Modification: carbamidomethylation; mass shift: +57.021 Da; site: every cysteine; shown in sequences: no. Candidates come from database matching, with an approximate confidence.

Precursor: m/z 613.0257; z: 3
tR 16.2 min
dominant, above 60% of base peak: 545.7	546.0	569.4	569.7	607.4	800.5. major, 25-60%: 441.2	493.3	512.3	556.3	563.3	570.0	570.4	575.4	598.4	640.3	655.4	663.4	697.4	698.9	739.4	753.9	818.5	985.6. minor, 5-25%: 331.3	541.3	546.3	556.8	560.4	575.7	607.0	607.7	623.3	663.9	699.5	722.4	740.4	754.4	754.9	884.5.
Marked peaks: 331.3 -> y3 | 800.5 -> y8 | 985.6 -> y10 | 493.3 -> y10²⁺ | 663.4 -> y14²⁺ | 698.9 -> y15²⁺ | 441.2 -> b4 | 512.3 -> b5 | 640.3 -> b7 | 739.4 -> b8 | 697.4 -> b15²⁺ | 753.9 -> b16²⁺ | 545.7 -> b17³⁺ | 569.7 -> b18³⁺ | 623.3 -> b7-NH3 | 722.4 -> b8-NH3 | 607.4 -> p-H2O³⁺ | 740.4 -> b8 13C
What it could be:
  [Gln->pyro-Glu]-QSKNAGAVIGKGGKNIKAL [0.99]
Mods: cyclisation to pyroglutamate on the N-terminus
Formula: C80H141N25O24
Error: -1.6 ppm
Backbone bonds with an ion: 10 of 18
Protein's organism: Homo sapiens

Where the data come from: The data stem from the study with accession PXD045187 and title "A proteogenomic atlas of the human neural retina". The sample is from Homo sapiens. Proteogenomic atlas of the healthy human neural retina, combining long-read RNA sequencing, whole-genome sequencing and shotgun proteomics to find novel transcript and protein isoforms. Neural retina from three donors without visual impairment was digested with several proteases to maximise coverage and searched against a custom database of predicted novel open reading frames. The sample: material: neural retina; clinical group: healthy (no visual impairment). Digested with chymotrypsin. Acquisition was done on timsTOF Pro 2. Fragments were measured at unit resolution, so match them within 0.5 m/z.